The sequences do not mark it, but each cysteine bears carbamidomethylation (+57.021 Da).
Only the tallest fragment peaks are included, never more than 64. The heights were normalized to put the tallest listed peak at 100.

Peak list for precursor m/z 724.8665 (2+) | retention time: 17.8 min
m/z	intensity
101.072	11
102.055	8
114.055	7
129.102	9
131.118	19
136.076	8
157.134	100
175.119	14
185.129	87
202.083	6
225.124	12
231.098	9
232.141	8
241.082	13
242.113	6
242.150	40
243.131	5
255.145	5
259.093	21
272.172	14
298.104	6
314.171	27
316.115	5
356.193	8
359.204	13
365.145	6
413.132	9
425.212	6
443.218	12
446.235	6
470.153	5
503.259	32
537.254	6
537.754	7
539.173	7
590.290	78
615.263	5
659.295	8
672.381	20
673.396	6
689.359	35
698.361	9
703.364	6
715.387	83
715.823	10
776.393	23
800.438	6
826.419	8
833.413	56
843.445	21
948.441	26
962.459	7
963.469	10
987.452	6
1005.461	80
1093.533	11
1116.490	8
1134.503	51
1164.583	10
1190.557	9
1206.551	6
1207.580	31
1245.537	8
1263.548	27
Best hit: LQNSYQPTNK(+43.01)GR (high)
Matched intensity: 23%
Backbone bonds with an ion: 6 of 11
Protein match: Probable ATP-dependent RNA helicase DDX46 (DDX46, Q7L014)
Location: 1016-1027
Measured neutral mass: 1447.718 Da
Peak assignments: y6 at 715.387 | b2 at 242.150 | y10 at 1207.580 | y7 at 843.445 | y1 at 175.119 | b2-NH3 at 225.124 | Imm-Q at 101.072 | y9 at 1093.533 | y10-NH3 at 1190.557 | y6-NH3 at 698.361 | Imm-Y at 136.076 | b3 at 356.193 | y7-NH3 at 826.419 | y2 at 232.141 | int NSY at 365.145 | b4-H2O at 425.212

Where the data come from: The sample is from Homo sapiens. Protein digestion was performed with trypsin. Mass spectrometer Q Exactive HF, fragmentation HCD.